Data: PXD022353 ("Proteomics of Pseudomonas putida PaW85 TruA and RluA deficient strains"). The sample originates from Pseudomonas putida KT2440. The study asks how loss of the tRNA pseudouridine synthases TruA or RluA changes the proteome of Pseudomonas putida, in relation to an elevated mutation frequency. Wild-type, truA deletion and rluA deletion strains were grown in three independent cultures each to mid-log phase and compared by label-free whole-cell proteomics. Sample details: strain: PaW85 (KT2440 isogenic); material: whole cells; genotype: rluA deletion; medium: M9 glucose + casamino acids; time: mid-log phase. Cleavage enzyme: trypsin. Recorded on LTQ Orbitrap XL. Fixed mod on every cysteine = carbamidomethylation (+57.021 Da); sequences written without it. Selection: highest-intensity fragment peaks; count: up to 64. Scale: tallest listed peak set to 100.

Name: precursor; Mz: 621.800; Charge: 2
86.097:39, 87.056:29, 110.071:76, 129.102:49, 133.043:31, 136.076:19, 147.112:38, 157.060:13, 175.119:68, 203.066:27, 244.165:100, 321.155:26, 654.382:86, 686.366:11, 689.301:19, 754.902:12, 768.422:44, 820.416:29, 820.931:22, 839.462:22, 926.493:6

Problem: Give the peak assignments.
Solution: 147.112 (y1) | 244.165 (y2) | 654.382 (y6) | 768.422 (y7) | 839.462 (y8) | 926.493 (y9) | 203.066 (b2) | 129.102 (y1-H2O) | 86.097 (L/I immonium) | 87.056 (N immonium)

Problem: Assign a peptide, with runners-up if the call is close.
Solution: SDNSANPEALPK
Estimated probability: 99%

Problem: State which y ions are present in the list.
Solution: y1, y2, y6, y7, y8 and y9.